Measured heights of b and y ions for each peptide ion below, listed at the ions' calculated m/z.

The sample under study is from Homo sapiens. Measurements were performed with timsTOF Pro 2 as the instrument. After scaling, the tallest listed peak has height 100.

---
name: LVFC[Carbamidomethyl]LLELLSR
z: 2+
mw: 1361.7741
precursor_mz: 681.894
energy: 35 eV
MZ: [375.24, 488.32, 520.26, 617.36, 633.34, 730.45, 746.43, 843.53, 1003.56, 1150.63]
i: [51.7, 59.5, 45.7, 62.1, 8.6, 100.0, 23.3, 78.5, 56.1, 57.8]
assignment: ["y3", "y4", "b4", "y5", "b5", "y6", "b6", "y7", "y8", "y9"]

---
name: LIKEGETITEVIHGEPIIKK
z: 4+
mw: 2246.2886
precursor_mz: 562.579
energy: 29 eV
MZ: [355.27, 388.29, 461.28, 541.33, 682.40, 771.42]
i: [39.0, 89.8, 71.2, 100.0, 61.0, 57.6]
assignment: ["b3", "y3", "y8(2+)", "b5", "y12(2+)", "b7"]

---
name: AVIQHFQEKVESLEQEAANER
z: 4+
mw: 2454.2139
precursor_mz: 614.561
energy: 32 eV
MZ: [418.20, 489.24, 560.28, 655.35, 689.32, 824.44, 946.42, 953.48]
i: [22.0, 72.0, 98.0, 70.0, 20.0, 100.0, 94.0, 26.0]
assignment: ["y3", "y4", "y5", "b11(2+)", "y6", "b7", "y8", "b8"]

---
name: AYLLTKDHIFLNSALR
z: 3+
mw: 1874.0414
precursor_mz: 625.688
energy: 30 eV
MZ: [235.11, 560.32, 673.40, 707.89, 764.44, 820.47, 933.55, 942.50]
i: [65.5, 18.2, 81.8, 100.0, 61.8, 40.0, 18.2, 23.6]
assignment: ["b2", "y5", "y6", "y12(2+)", "y13(2+)", "y7", "y8", "b8"]